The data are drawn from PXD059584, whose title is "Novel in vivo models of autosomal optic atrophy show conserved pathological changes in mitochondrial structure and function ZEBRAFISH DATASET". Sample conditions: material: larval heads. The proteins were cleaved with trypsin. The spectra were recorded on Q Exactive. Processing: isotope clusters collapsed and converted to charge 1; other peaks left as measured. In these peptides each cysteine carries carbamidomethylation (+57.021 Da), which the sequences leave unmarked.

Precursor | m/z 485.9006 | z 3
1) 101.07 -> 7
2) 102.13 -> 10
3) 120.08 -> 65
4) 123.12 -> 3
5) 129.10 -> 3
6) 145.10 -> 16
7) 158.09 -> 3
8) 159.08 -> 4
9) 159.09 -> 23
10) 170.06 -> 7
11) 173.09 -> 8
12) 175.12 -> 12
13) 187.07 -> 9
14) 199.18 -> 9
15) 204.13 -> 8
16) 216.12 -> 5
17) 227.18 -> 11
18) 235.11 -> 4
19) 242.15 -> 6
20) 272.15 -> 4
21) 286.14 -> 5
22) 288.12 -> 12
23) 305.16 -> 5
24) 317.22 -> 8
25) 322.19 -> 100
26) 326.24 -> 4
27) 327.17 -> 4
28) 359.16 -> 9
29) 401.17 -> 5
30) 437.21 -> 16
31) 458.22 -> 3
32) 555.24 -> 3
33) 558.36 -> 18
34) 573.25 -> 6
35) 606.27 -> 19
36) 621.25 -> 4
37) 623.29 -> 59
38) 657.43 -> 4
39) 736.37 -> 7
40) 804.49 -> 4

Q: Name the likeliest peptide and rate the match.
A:
1. TADAVDFIWDFR (secure)

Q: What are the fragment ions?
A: [(120.08, "F immonium"), (145.10, "a2"), (158.09, "y1-NH3"), (159.08, "internal-AD-CO"), (159.09, "W immonium"), (173.09, "b2"), (175.12, "y1"), (187.07, "internal-AD"), (286.14, "internal-DAV"), (288.12, "b3"), (305.16, "y2-NH3"), (322.19, "y2"), (359.16, "b4"), (401.17, "internal-DAVD"), (437.21, "y3"), (458.22, "b5"), (555.24, "b6-H2O"), (573.25, "b6"), (606.27, "y4-NH3"), (623.29, "y4"), (736.37, "y5")]

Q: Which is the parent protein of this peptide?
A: Glycoprotein (transmembrane) nmb (gpnmb, E7F7J7), residues 277 to 288.

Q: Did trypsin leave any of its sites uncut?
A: None.